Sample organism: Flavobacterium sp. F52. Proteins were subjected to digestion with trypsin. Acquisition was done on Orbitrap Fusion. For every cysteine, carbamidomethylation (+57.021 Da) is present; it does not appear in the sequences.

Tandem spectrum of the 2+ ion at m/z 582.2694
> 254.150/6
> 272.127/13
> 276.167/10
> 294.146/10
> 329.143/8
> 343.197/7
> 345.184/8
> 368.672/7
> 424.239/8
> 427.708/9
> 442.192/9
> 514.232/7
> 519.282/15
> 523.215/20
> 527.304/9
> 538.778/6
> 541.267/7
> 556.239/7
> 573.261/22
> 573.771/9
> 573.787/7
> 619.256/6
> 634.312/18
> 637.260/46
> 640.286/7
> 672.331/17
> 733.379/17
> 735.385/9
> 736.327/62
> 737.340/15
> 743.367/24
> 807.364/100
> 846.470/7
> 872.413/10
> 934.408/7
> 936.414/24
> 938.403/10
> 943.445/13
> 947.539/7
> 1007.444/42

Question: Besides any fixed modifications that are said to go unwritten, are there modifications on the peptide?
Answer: Yes. To be listed: oxidation on M10.

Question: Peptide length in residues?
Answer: Its length is 11 residues.

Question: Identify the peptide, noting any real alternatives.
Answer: GVAEAVNNDM[Oxidation]K
Chance of being right: 99%

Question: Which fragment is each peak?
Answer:
mz,ion
294.146,y2
368.672,y6^2
523.215,y4
573.261,p-H2O^2
619.256,y5-H2O
637.260,y5
672.331,y6-CH4SO
736.327,y6
743.367,y7-CH4SO
807.364,y7
872.413,y8-CH4SO
936.414,y8
943.445,y9-CH4SO
1007.444,y9